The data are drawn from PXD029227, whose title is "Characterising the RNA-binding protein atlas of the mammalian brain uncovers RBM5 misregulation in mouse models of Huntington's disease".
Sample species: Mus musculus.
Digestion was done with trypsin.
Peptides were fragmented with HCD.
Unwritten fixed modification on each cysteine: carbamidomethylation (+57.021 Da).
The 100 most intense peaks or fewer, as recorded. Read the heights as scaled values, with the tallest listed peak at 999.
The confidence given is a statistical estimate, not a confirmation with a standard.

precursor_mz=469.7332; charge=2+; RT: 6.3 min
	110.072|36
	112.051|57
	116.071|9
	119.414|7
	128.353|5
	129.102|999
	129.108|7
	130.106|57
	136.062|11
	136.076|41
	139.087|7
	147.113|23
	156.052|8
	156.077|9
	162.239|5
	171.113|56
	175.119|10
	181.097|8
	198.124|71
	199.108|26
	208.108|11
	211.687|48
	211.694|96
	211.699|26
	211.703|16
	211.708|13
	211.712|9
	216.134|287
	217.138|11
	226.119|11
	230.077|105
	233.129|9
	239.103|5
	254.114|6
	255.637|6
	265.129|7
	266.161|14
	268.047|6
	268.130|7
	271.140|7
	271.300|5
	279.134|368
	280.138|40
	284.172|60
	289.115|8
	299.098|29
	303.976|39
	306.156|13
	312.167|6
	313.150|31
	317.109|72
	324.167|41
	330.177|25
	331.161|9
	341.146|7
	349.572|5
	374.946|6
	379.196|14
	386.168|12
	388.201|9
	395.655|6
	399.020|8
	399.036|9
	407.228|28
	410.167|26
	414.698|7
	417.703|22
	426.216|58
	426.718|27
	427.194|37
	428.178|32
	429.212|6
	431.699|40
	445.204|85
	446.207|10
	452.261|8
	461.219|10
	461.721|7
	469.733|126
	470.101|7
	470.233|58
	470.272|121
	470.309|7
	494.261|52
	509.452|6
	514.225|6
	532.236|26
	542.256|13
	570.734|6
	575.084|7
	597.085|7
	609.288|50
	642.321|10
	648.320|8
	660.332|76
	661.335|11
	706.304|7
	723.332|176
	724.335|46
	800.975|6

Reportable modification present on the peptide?
The answer is no.

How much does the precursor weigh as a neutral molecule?
937.452 Da, found by subtracting 1.00728 from the m/z and multiplying the difference by 2.

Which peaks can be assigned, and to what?
279.134 y(2)
407.228 y(3)
494.261 y(4)
609.288 y(5)
723.332 y(6)
426.216 y(7)^2
216.134 b(2)
330.177 b(3)
445.204 b(4)
532.236 b(5)
660.332 b(6)
379.196 b(7)^2
706.304 y(6)-17
417.703 y(7)-17^2
198.124 b(2)-18
199.108 b(2)-17
312.167 b(3)-18
313.150 b(3)-17
427.194 b(4)-18
428.178 b(4)-17
514.225 b(5)-18
642.321 b(6)-18
461.219 p-17^2
469.733 p^2
230.077 internal ND
299.098 internal NDS-18
317.109 internal NDS
331.161 internal DSK
136.076 Y immonium
217.138 b(2)+i
280.138 y(2)+i
426.718 y(7)^2+i
446.207 b(4)+i
461.721 p-17^2+i
470.233 p^2+i
661.335 b(6)+i
724.335 y(6)+i

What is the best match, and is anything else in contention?
SKNDSKPY
Probability correct: 0.99

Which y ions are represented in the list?
y2, y3, y4, y5, y6 and y7.

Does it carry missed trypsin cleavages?
Missed after K2; count 1.

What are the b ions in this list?
b2, b3, b4, b5, b6 and b7.

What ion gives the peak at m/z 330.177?
The peak at m/z 330.177 is the ion b(3), which here means the first 3 residues (SKN), charge 1+.